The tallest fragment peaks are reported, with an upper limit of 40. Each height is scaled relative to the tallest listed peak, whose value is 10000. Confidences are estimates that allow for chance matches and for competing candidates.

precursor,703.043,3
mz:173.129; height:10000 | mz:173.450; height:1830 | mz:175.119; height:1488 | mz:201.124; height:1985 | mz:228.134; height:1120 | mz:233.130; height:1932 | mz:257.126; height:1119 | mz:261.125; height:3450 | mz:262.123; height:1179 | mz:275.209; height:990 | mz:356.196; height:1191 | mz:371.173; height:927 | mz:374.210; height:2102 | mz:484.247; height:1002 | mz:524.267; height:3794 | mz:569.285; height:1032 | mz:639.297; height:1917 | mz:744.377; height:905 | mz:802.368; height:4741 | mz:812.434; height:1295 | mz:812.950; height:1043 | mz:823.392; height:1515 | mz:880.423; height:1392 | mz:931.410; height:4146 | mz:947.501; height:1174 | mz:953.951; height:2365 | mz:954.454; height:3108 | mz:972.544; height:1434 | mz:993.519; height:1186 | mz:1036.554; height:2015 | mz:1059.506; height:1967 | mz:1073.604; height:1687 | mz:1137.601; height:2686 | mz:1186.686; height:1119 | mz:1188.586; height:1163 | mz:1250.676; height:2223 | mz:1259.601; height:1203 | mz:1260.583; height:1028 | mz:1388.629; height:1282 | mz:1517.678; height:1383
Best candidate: INQQPYILTGTDM(+15.99)IEVKK [high, 90%]
PTMs: oxidation on M13
Calculated monoisotopic mass: 2106.1031 Da
Backbone bonds with an ion: 8 of 17
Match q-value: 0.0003
Stretches of unproven order: I1-N2, P5-Y6, G10-V16
Annotated peaks: y2 at 275.209; y9 at 1036.554; y10 at 1137.601; y10^2 at 569.285; y11 at 1250.676; y14^2 at 812.434; b2 at 228.134; b3 at 356.196; b4 at 484.247; b6 at 744.377; y9-CH4SO at 972.544

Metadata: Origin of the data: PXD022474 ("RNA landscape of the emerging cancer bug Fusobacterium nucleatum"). Sampled organism(s): Fusobacterium nucleatum subsp. nucleatum ATCC 23726. Sample details: strain: ATCC 23726. Peptides were generated by digestion with trypsin. Spectra were acquired by HCD fragmentation; the instrument was Orbitrap Fusion.